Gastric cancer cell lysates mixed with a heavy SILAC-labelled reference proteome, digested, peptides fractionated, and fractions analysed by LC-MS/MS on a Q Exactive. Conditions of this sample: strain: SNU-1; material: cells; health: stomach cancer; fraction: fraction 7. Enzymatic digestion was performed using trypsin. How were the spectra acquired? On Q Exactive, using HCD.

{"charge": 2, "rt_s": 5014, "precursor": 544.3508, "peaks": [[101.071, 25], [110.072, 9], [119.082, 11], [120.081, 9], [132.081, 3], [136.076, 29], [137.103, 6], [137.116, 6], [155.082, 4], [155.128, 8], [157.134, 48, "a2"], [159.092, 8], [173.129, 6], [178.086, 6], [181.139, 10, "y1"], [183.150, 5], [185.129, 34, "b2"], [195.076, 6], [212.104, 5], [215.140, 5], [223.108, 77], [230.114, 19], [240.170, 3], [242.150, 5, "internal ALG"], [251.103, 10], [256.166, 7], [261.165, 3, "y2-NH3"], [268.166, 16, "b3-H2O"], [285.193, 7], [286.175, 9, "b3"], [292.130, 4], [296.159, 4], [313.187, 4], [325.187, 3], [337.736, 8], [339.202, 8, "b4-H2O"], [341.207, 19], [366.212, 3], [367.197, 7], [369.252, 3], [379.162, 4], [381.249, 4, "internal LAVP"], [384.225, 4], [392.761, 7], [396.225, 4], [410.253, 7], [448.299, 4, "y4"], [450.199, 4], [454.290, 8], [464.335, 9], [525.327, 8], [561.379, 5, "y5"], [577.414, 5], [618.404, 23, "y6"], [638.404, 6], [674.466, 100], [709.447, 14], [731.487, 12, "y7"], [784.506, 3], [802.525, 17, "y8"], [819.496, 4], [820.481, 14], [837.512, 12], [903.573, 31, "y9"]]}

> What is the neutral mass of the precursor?
1086.687 Da, where the mass equals 2 times (m/z − 1.00728).

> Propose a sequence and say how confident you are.
ALTALGLAVPR(+6)
Probability: 99%

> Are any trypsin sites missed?
There are none.

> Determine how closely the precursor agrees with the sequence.
The m/z should be 544.3501 in theory, so the error is +1.3 ppm.

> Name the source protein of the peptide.
ATPase family gene 2 protein homolog B (AFG2B, Q9BVQ7), residues 225 to 235.